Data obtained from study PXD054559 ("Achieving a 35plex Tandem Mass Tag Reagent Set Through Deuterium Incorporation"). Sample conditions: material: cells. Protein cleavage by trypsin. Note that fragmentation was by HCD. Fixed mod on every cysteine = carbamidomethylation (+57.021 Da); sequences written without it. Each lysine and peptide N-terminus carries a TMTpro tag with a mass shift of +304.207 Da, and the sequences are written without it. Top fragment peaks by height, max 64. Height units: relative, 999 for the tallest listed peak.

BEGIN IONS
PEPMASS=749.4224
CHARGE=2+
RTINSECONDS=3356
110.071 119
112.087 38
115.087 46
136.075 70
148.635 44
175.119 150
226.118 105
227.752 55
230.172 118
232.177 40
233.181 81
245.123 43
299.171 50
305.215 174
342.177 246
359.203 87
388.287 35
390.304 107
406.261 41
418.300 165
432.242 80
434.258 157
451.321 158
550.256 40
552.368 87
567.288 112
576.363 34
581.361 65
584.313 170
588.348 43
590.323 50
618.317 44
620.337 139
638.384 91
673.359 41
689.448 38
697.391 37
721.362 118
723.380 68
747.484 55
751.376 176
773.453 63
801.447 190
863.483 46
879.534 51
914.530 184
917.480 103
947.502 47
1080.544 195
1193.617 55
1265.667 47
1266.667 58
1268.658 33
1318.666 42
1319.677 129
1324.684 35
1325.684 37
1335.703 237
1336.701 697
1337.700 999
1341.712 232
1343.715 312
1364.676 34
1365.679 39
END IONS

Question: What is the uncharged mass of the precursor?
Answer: A neutral mass of 1496.830 Da follows from (m/z − 1.00728) × 2.

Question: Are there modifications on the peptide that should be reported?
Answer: No, none.

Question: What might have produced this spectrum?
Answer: LYGYLPQPSR (confidence 0.99)

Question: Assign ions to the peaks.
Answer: {"R-NH3 immonium": 112.087, "Y immonium": 136.075, "y1": 175.119, "y2-NH3": 245.123, "intact tag": 305.215, "y3-NH3": 342.177, "y3": 359.203, "a1": 390.304, "b1": 418.300, "y5-NH3": 567.288, "b2": 581.361, "y5": 584.313, "b3": 638.384, "y6": 697.391, "a4": 773.453, "b4": 801.447, "b5": 914.530, "y8": 917.480, "y9": 1080.544}

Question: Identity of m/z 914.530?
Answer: You are looking at b5 at m/z 914.530, which corresponds to the first 5 residues (LYGYL), charge 1+.